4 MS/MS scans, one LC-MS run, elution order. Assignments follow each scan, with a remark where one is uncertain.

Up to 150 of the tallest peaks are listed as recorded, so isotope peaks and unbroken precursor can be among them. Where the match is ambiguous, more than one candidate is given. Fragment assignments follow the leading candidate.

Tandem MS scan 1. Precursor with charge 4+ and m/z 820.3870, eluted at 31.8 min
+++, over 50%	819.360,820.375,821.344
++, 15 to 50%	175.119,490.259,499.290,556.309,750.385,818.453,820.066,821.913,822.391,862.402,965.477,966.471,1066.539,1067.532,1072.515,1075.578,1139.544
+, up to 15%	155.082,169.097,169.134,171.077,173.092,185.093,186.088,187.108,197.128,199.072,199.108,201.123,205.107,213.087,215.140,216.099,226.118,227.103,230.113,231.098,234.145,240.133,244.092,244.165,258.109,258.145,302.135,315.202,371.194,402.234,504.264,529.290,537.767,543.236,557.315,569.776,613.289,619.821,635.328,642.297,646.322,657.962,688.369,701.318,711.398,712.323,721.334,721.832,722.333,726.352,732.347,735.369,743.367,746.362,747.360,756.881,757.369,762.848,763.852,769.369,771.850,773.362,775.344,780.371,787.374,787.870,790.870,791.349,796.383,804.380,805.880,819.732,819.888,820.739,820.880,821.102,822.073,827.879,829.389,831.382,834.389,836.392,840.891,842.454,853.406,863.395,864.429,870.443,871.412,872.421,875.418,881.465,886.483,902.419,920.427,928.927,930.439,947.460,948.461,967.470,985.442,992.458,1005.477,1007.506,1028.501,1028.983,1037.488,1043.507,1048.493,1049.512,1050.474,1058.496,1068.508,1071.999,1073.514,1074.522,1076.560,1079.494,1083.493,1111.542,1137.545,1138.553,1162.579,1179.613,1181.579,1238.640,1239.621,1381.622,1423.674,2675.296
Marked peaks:
* 234.145 = y2 +SK
* 402.234 = y4 +PA
* 499.290 = y5 +P
* 556.309 = y6 +G
* 750.385 = y8 +GH
* 864.429 = y9 +N
* 965.477 = y10 +T
* 1066.539 = y11 +T
* 1179.613 = y12 +L
* 769.369 = y15++ +N[Deamidated]NE
* 757.369 = b6
* 870.443 = b7 +L
* 1007.506 = b8 +H
* 504.264 = b8++
* 1138.553 = b9 +M
* 569.776 = b9++
* 613.289 = b10++ +S
* 721.334 = b12++ +SE
* 771.850 = b13++ +T
* 871.412 = b15++ +QA
* 928.927 = b16++ +N[Deamidated]
* 1050.474 = b18++ +NE
* 947.460 = y10-H2O
* 948.461 = y10-NH3
* 1049.512 = y11-NH3
* 1162.579 = y12-NH3
* 646.322 = y13-NH3++
* 796.383 = y16-NH3++
* 853.406 = b7-NH3
* 712.323 = b12-H2O++
* 762.848 = b13-H2O++
* 862.402 = b15-H2O++
* 1381.622 = b25-H2O++
* 842.454 = a7
* 557.315 = y6 isotope
* 721.832 = b12++ isotope
* 722.333 = b12++ 2nd isotope
Possible peptides:
#1 KFEQSHLHMSSETQAN[Deamidated]NELTTNGHGPPASK: 55%
#2 KFEQSHLHMSSETQANN[Deamidated]ELTTNGHGPPASK: 30%
#3 KFEQSHLHMSSETQANNELTTNGHGPPASK at M+1: 10%

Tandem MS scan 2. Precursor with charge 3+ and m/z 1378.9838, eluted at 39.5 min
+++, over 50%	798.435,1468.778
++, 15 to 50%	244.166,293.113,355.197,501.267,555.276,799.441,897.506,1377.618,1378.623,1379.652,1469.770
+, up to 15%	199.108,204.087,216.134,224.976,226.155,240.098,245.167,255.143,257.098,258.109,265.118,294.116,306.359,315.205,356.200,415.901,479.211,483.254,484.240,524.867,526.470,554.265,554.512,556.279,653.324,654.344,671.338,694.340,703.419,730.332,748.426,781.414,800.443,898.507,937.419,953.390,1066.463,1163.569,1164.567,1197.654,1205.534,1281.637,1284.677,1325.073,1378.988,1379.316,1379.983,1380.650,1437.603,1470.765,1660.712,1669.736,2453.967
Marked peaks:
* 244.166 = y2 +PK
* 501.267 = y4 +QE
* 798.435 = y7 +PTV
* 897.506 = y8 +V
* 1197.654 = y12
* 1284.677 = y13 +S
* 1468.778 = y15 +PS
* 293.113 = b2 +YE
* 479.211 = b4 +VS
* 694.340 = b6 +KS
* 937.419 = b8 +EN
* 1066.463 = b9 +E
* 1437.603 = b12 +NQE
* 226.155 = y2-H2O
* 355.197 = y3-H2O
* 483.254 = y4-H2O
* 484.240 = y4-NH3
* 781.414 = y7-NH3
* 1660.712 = b14-H2O
* 1325.073 = b22-NH3++
* 265.118 = a2
* 199.108 = int PT
* 216.134 = int SK
* 240.098 = int QE-H2O
* 258.109 = int QE
* 315.205 = int VSK
* 555.276 = int PTVQE
* 245.167 = y2 isotope
* 294.116 = b2 isotope
* 356.200 = y3-H2O isotope
* 556.279 = int PTVQE isotope
* 799.441 = y7 isotope
* 800.443 = y7 2nd isotope
* 898.507 = y8 isotope
* 1469.770 = y15 isotope
* 1470.765 = y15 2nd isotope
Possible peptides:
#1 YEVSKSENENQEQIEESKEQQEPSSGGSVVPTVQEPK at M+1: 65%
#2 YEVSKSENENQEQIEESKEQ[Deamidated]QEPSSGGSVVPTVQEPK: 10%
#3 YEVSKSENENQEQ[Deamidated]IEESKEQQEPSSGGSVVPTVQEPK: 10%

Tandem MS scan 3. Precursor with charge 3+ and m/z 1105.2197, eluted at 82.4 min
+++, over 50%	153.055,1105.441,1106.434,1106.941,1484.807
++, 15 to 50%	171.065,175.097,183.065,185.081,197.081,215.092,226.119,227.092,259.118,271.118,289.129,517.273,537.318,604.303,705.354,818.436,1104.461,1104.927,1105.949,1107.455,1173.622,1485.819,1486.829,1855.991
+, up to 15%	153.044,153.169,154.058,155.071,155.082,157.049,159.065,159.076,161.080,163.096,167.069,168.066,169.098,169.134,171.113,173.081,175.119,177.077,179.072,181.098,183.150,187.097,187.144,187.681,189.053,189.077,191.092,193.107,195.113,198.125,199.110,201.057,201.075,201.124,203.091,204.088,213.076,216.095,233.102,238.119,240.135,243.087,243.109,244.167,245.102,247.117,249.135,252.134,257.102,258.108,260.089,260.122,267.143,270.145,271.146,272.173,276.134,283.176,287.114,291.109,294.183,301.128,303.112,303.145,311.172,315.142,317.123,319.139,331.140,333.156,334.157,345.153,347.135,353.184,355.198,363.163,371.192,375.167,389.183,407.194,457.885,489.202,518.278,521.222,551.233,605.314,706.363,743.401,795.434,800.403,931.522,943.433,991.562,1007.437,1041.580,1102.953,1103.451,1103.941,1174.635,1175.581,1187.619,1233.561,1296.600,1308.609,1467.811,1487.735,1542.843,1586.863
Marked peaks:
* 175.119 = y1 +R
* 517.273 = y5
* 604.303 = y6 +S
* 705.354 = y7 +T
* 353.184 = y7++
* 818.436 = y8 +L
* 931.522 = y9 +L
* 1173.622 = y11 +NQ
* 1484.807 = y14 +PTL
* 276.134 = b3 +FGA
* 521.222 = b6 +MGG
* 1041.580 = y10-H2O
* 243.109 = int AGGG
* 252.134 = int PTA-H2O
* 270.145 = int PTA
* 303.112 = int MGGG
* 371.192 = int PTAT
* 518.278 = y5 isotope
* 706.363 = y7 isotope
* 1174.635 = y11 isotope
* 1485.819 = y14 isotope
* 1486.829 = y14 2nd isotope
Possible peptides:
#1 FGAMGGGGPSAAGGGTPQPTATPTLNQLLTSPSSAR at M+1: 90%
Bond coverage: 10 of 35

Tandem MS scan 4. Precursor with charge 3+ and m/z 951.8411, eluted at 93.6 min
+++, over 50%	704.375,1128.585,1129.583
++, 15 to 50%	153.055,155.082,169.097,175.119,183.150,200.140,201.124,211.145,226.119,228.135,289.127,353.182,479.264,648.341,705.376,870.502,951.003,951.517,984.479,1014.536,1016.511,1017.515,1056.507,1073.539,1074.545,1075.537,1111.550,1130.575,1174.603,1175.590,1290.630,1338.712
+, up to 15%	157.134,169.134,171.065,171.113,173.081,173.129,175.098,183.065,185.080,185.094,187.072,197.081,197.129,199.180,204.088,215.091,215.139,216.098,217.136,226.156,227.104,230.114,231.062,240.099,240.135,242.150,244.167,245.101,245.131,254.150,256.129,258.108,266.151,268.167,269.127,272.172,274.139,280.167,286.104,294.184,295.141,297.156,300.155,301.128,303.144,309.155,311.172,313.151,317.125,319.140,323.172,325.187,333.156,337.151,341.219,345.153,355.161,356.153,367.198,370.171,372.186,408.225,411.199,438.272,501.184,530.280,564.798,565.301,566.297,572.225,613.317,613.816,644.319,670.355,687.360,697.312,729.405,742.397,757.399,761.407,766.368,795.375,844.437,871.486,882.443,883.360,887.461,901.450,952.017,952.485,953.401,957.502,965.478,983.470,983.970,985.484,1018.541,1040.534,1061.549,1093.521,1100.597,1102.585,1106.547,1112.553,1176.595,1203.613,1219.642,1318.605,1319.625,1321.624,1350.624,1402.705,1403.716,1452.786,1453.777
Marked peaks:
* 294.184 = y2 +FK
* 408.225 = y3 +N
* 479.264 = y4 +A
* 240.135 = y4++
* 704.375 = y6 +PQ
* 1016.511 = y9 +PSQ
* 1073.539 = y10 +G
* 1174.603 = y11 +T
* 1402.705 = y13 +N[Deamidated]L
* 201.124 = b3++ +IRM
* 530.280 = b4 +E
* 644.319 = b5 +N
* 757.399 = b6 +I
* 870.502 = b7 +L
* 957.502 = b8 +S
* 1014.536 = b9 +G
* 1128.585 = b10 +N
* 564.798 = b10++
* 613.317 = b11++ +P
* 1338.712 = b12 +L
* 687.360 = y6-NH3
* 901.450 = y8-H2O
* 1056.507 = y10-NH3
* 1040.534 = y20-NH3++
* 1111.550 = b10-NH3
* 729.405 = a6
* 1100.597 = a10
* 155.082 = int GP
* 183.150 = int PL-CO
* 185.094 = int PS
* 197.129 = int LT-H2O
* 200.140 = int NI-CO
* 211.145 = int PL
* 215.139 = int LT
* 216.098 = int SQ
* 226.119 = int QP
* 228.135 = int NI
* 256.129 = int TGP
* 269.127 = int GNP
* 295.141 = int PSQ-H2O
* 297.156 = int PQA
* 313.151 = int PSQ
* 325.187 = int NPL
* 333.156 = int ANF
* 341.219 = int NIL
* 370.171 = int GPSQ
* 372.186 = int LSGN
* 411.199 = int PQAN
* 438.272 = int NPLL
* 565.301 = b10++ isotope
* 613.816 = b11++ isotope
* 705.376 = y6 isotope
* 1017.515 = y9 isotope
* 1074.545 = y10 isotope
* 1112.553 = b10-NH3 isotope
* 1129.583 = b10 isotope
* 1403.716 = y13 isotope
Possible peptides:
#1 IRMENILSGNPLLN[Deamidated]LTGPSQPQANFK: 85%
#2 IRMENILSGNPLLNLTGPSQPQANFK at M+1: 15%
The 1 Da shift has two readings: isotope or deamidation.
Bond coverage: 18 of 25

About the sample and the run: The sample was prepared from Homo sapiens. Pilot test of a modified Multiplexed Inhibitor Bead (MIB) assay, where kinases captured on beads carrying covalently bound inhibitors are released by on-bead trypsin digestion. This dataset holds triplicate runs acquired on three different days to assess the assay's reproducibility. The wider study uses three human cancer cell lines treated with cisplatin and docetaxel. Sample conditions: extract: multiplexed inhibitor bead enrichment, on-bead trypsin digestion; method: Q Exactive LC-MS/MS. The digest was prepared with trypsin. The method of fragmentation was HCD.